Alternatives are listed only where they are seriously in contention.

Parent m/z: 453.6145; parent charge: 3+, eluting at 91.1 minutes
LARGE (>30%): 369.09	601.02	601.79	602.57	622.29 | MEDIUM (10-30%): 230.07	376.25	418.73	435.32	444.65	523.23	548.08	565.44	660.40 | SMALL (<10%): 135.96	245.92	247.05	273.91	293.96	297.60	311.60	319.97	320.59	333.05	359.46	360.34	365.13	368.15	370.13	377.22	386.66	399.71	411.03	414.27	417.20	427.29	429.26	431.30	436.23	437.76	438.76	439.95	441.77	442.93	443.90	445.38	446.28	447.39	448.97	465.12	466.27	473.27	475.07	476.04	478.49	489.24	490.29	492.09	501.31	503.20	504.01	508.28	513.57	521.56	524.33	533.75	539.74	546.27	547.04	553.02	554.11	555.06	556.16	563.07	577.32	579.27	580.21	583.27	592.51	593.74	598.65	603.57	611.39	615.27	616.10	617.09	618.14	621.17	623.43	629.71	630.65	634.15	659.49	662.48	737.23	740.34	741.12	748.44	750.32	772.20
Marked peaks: 376.25 = y1 +K(tmt), 369.09 = y4++ or b4++, 418.73 = y5++ or b5++, 523.23 = y2 or b2, 622.29 = y3 or b3, 377.22 = y1 iso1
Candidates, best first:
1. (tmt)-RHVDVFK(tmt) (fair)
Precursor neutral mass: 1357.822 Da

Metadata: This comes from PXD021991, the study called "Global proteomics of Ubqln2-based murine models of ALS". Species in the dataset: Homo sapiens and Mus musculus. Sample details: material: hippocampus; tmt channels: Ubqln2 knockout and wild type littermates mixed; method: TMT10-plex SPS-MS3, Orbitrap Fusion; fraction: 11. enzyme=trypsin. Fragmentation technique: CID. Fragments were measured at unit resolution, so match them within 0.5 m/z.